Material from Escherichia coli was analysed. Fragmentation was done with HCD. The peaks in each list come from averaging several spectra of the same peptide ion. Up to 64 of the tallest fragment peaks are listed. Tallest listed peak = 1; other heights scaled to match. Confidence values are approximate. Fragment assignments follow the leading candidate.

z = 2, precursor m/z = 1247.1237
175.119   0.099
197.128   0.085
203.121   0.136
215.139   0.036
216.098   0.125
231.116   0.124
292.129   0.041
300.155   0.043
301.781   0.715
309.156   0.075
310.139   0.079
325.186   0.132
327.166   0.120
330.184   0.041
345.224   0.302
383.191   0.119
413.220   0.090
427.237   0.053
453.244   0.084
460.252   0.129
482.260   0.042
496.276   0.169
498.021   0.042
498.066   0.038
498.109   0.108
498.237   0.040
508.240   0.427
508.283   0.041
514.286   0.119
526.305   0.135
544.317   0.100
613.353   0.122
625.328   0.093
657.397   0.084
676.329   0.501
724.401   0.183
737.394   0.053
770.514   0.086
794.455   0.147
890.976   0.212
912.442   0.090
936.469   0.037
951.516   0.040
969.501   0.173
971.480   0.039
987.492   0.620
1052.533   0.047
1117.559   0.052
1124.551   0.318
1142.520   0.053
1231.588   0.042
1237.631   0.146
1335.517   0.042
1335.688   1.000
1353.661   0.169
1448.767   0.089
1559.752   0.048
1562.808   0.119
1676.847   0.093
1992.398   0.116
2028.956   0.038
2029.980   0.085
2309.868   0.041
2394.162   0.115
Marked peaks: [(175.119, "y(1)"), (216.098, "b(2)"), (325.186, "int NIP"), (498.237, "b(5)-H2O"), (508.283, "y(4)"), (737.394, "y(7)"), (951.516, "y(9)"), (1335.688, "y(13)"), (1448.767, "y(14)"), (1562.808, "y(15)"), (1676.847, "y(16)")]
Candidate sequences:
1) TNVSNGMLNNIPASETISAAGIYR (fairly high)
Elemental formula: C105H173N31O37S
Monoisotopic mass: 2492.2329 Da
Intensity explained: 20%
Backbone bonds with an ion: 9 of 23
Residues whose order the peaks leave open: T1-N2, V3-L8, P12-E15, T16-I17, S18-A20, G21-Y23